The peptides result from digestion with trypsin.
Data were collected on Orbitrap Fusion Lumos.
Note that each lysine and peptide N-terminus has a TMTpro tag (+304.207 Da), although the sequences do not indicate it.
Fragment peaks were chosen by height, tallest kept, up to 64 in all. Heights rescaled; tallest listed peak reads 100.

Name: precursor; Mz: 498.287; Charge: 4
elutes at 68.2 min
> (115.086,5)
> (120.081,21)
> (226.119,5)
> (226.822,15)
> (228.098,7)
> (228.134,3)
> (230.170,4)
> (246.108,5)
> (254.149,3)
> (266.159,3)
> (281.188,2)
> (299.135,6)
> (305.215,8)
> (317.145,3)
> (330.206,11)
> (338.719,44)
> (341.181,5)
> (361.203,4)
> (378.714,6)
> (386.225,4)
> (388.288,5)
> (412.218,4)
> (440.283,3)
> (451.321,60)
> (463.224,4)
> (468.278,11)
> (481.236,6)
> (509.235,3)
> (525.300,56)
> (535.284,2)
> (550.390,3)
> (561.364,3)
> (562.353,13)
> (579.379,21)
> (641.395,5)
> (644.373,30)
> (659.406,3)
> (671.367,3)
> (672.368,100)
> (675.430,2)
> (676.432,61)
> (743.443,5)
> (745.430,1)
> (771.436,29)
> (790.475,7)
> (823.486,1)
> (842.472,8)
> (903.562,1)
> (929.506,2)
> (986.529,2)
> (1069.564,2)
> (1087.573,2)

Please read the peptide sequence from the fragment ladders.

The precursor ion (m/z 498.287, charge 4+) has a neutral mass of 1989.119 Da.

Series: y; read from: C-terminus; start: water plus a proton (19.018):
y1 451.321: +432.303 = K(+304.21)
y2 579.379: +128.058 = Q
y3 676.432: +97.053 = P
y4 790.475: +114.043 = N
y5 903.562: +113.087 = L/I
End of the y ladder to MH+: 1086.56 = a stretch of undetermined residues

b series, reading in from the N-terminus, initial value a proton (1.007):
b1 468.278: +467.271 = Y with the terminal +304.21
b2 525.300: +57.022 = G
b3 672.368: +147.068 = F
b4 771.436: +99.068 = V
b5 842.472: +71.036 = A
b6 929.506: +87.034 = S
b7 986.529: +57.023 = G
b8 1087.573: +101.044 = T

We match the spectrum to YGFVASGTLNPQK, calculated mass 1989.118 Da. These steps cannot tell L from I.

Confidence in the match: high
Peak assignments: 120.081 imm. F; 226.119 int. PQ; 228.098 int. SGT-H2O; 228.134 int. LN; 246.108 int. SGT; 305.215 intact tag; 317.145 int. ASGT; 330.206 y3-NH3^2; 338.719 y3^2; 440.283 a1; 451.321 y1; 468.278 b1; 525.300 b2; 562.353 y2-NH3; 579.379 y2; 644.373 a3; 659.406 y3-NH3; 672.368 b3; 676.432 y3; 743.443 a4; 771.436 b4; 790.475 y4; 842.472 b5; 903.562 y5; 929.506 b6; 986.529 b7; 1069.564 b8-H2O; 1087.573 b8